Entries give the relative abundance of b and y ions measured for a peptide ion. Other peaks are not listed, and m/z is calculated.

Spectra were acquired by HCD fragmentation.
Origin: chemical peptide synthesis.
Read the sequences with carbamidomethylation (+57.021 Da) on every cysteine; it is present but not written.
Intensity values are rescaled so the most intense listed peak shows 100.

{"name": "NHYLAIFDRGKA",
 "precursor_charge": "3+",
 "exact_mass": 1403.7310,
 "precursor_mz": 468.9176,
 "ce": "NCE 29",
 "ms2": [[216.140, 7, "y4^2"], [218.150, 1, "y2"], [252.109, 68, "b2"], [275.171, 1, "y3"], [300.150, 1, "b5^2"], [347.188, 22, "y6^2"], [403.730, 20, "y7^2"], [415.172, 29, "b3"], [439.248, 15, "y8^2"], [495.790, 15, "y9^2"], [528.257, 29, "b4"], [546.299, 61, "y5"], [577.322, 26, "y10^2"], [599.294, 71, "b5"], [645.851, 5, "y11^2"], [658.349, 3, "b11^2"], [693.368, 100, "y6"], [712.378, 11, "b6"], [806.452, 24, "y7"], [877.489, 20, "y8"], [990.573, 3, "y9"]]}

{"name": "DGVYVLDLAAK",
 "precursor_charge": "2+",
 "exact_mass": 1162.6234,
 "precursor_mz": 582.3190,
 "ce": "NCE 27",
 "ms2": [[147.113, 2, "y1"], [173.056, 12, "b2"], [218.150, 5, "y2"], [272.124, 62, "b3"], [289.187, 6, "y3"], [402.271, 8, "y4"], [435.187, 15, "b4"], [446.761, 7, "y8^2"], [496.295, 1, "y9^2"], [517.298, 14, "y5"], [534.256, 5, "b5"], [630.382, 57, "y6"], [647.340, 1, "b6"], [729.451, 49, "y7"], [892.514, 100, "y8"], [991.582, 1, "y9"]]}

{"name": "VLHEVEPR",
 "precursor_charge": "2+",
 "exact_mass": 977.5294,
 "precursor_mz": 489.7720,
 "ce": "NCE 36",
 "ms2": [[175.119, 18, "y1"], [213.160, 2, "b2"], [272.172, 100, "y2"], [350.219, 17, "b3"], [383.696, 62, "y6^2"], [401.214, 4, "y3"], [440.238, 5, "y7^2"], [479.261, 7, "b4"], [500.283, 40, "y4"], [578.330, 2, "b5"], [629.325, 72, "y5"], [766.384, 37, "y6"], [879.468, 3, "y7"]]}

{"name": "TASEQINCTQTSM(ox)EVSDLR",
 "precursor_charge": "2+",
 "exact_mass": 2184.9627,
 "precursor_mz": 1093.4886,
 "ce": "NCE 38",
 "ms2": [[173.092, 15, "b2"], [175.119, 16, "y1"], [260.124, 10, "b3"], [288.203, 100, "y2"], [389.167, 4, "b4"], [403.230, 6, "y3"], [490.262, 18, "y4"], [517.225, 9, "b5"], [589.330, 15, "y5"], [718.373, 8, "y6"], [865.408, 3, "y7"], [952.440, 10, "y8"], [1053.488, 9, "y9"], [1181.547, 4, "y10"], [1282.594, 3, "y11"], [1442.625, 3, "y12"]]}

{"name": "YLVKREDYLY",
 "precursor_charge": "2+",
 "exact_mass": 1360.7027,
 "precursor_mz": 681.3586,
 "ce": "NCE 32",
 "ms2": [[182.081, 38, "y1"], [277.155, 71, "b2"], [295.165, 18, "y2"], [376.223, 4, "b3"], [452.748, 42, "b7^2"], [534.280, 27, "b8^2"], [543.285, 10, "y8^2"], [590.822, 38, "b9^2"], [599.827, 18, "y9^2"], [789.462, 6, "b6"], [858.399, 15, "y6"], [904.489, 100, "b7"], [986.494, 36, "y7"], [1067.552, 42, "b8"], [1085.563, 67, "y8"], [1180.636, 12, "b9"], [1198.647, 10, "y9"]]}

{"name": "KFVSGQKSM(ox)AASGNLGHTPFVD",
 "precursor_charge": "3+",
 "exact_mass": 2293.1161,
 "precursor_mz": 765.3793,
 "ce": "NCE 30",
 "ms2": [[134.045, 15, "y1"], [233.113, 27, "y2"], [276.171, 25, "b2"], [375.239, 25, "b3"], [380.182, 7, "y3"], [462.271, 10, "b4"], [477.234, 100, "y4"], [505.260, 10, "b9^2"], [519.293, 5, "b5"], [540.779, 7, "b10^2"], [576.298, 10, "b11^2"], [578.282, 22, "y5"], [647.351, 14, "b6"], [705.346, 7, "b14^2"], [772.362, 15, "y7"], [775.446, 10, "b7"], [790.398, 8, "b16^2"], [858.928, 22, "b17^2"], [885.446, 7, "y8"], [909.452, 44, "b18^2"], [960.449, 14, "y19^2"], [1009.984, 15, "y20^2"], [1031.512, 17, "b20^2"], [1056.511, 10, "y10"], [1083.518, 8, "y21^2"], [1143.543, 15, "y11"], [1214.580, 10, "y12"]]}

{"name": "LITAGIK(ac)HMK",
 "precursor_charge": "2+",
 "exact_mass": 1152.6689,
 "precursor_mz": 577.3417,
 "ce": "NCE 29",
 "ms2": [[147.113, 5, "y1"], [227.175, 27, "b2"], [278.153, 5, "y2"], [328.223, 9, "b3"], [378.215, 7, "y6^2"], [399.260, 1, "b4"], [413.734, 6, "y7^2"], [415.212, 9, "y3"], [456.282, 2, "b5"], [464.258, 48, "y8^2"], [520.800, 10, "y9^2"], [585.318, 12, "y4"], [698.402, 4, "y5"], [755.423, 36, "y6"], [826.460, 27, "y7"], [876.530, 2, "b8"], [927.508, 100, "y8"], [1040.592, 4, "y9"]]}

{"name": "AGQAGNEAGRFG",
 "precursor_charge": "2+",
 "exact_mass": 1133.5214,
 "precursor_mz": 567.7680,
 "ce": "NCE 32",
 "ms2": [[129.066, 14, "b2"], [223.108, 5, "y2"], [257.124, 48, "b3"], [328.162, 12, "b4"], [379.209, 3, "y3"], [385.183, 2, "b5"], [436.230, 28, "y4"], [499.226, 1, "b6"], [503.739, 2, "y10^2"], [507.267, 42, "y5"], [532.249, 1, "y11^2"], [628.269, 2, "b7"], [636.310, 28, "y6"], [750.353, 25, "y7"], [807.374, 100, "y8"], [878.411, 84, "y9"], [912.428, 3, "b10"], [1006.470, 2, "y10"], [1063.492, 2, "y11"]]}

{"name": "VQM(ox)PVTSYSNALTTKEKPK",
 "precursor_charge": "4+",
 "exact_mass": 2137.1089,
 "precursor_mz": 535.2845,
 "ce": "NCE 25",
 "ms2": [[147.113, 4, "y1"], [228.134, 9, "b2"], [244.166, 7, "y2"], [251.155, 2, "y4^2"], [372.261, 2, "y3"], [375.170, 17, "b3"], [406.235, 3, "y11^3"], [460.589, 7, "y12^3"], [472.222, 9, "b4"], [472.792, 4, "y8^2"], [489.600, 4, "y13^3"], [508.311, 5, "y9^2"], [523.282, 8, "y14^3"], [565.332, 16, "y10^2"], [571.291, 17, "b5"], [588.656, 4, "y16^3"], [608.848, 81, "y11^2"], [637.668, 5, "y17^3"], [664.675, 2, "b18^3"], [672.339, 6, "b6"], [690.380, 47, "y12^2"], [733.896, 78, "y13^2"], [759.371, 6, "b7"], [784.420, 100, "y14^2"], [831.493, 5, "y7"], [944.578, 2, "y8"], [1015.615, 2, "y9"]]}

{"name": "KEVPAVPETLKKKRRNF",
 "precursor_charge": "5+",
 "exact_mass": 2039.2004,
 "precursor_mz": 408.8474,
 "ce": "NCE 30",
 "ms2": [[227.637, 1, "b4^2"], [258.145, 3, "b2"], [357.213, 21, "b3"], [397.588, 2, "y9^3"], [424.764, 3, "y6^2"], [454.266, 6, "b4"], [472.953, 100, "y11^3"], [488.812, 5, "y7^2"], [505.975, 2, "y12^3"], [525.303, 55, "b5"], [545.354, 7, "y8^2"], [595.878, 47, "y9^2"], [624.372, 2, "b6"], [660.399, 52, "y10^2"], [660.898, 34, "b12^2"], [708.925, 15, "y11^2"]]}

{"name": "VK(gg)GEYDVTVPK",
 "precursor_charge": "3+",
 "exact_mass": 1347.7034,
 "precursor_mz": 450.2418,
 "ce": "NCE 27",
 "ms2": [[147.113, 7, "y1"], [222.644, 1, "y4^2"], [244.166, 100, "y2"], [272.179, 5, "y5^2"], [342.214, 12, "b2"], [343.234, 17, "y3"], [346.174, 1, "b5^2"], [399.235, 2, "b3"], [403.688, 7, "b6^2"], [444.282, 57, "y4"], [503.746, 1, "b8^2"], [528.278, 23, "b4"], [543.350, 23, "y5"], [625.325, 1, "y10^2"], [658.377, 16, "y6"], [691.341, 15, "b5"], [806.368, 54, "b6"], [821.440, 3, "y7"], [905.436, 5, "b7"], [1006.484, 1, "b8"], [1007.504, 1, "y9"]]}